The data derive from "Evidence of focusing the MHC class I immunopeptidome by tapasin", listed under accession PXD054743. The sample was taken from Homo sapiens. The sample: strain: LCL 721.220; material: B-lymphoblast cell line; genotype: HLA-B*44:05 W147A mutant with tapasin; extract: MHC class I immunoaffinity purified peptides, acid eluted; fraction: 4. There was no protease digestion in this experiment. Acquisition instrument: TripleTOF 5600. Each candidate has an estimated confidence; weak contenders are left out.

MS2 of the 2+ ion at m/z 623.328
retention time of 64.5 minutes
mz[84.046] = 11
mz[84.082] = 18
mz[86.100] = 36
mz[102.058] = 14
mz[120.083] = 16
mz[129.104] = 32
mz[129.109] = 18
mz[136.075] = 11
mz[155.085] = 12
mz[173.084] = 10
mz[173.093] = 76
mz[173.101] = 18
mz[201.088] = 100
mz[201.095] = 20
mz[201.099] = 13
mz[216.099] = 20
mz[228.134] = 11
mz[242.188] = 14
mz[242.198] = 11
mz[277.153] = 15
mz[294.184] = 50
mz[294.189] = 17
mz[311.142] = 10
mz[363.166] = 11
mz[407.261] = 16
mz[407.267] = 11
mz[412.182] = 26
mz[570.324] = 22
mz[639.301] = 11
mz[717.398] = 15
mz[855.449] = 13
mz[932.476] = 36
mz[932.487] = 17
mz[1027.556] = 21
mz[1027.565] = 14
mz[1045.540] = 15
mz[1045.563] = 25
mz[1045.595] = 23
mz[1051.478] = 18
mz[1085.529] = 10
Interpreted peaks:
mz,ion
294.184,y2
407.267,y3
570.324,y4
717.398,y5
932.487,y7
1045.563,y8
201.088,b2
277.153,y2-NH3
1027.565,y8-H2O
173.093,a2
216.099,int. NT
228.134,int. LN
242.188,int. LK
311.142,int. FY
363.166,int. NTF
412.182,int. TFY
84.046,imm. E-H2O
84.082,imm. K-NH3
102.058,imm. E
120.083,imm. F
136.075,imm. Y
First choice: AELNTFYLKF
Reliability: 0.99
Next best: none in contention
PTMs: none
Chemical formula: C61H88N12O16
Calculated mass: 1244.6441 Da
Matched intensity: 59%
Bond coverage: 6 of 9
Protein's organism: Homo sapiens
Precursor neutral mass: 1244.641 Da
Residues whose order the peaks leave open: A1-E2, N4-T5, K9-F10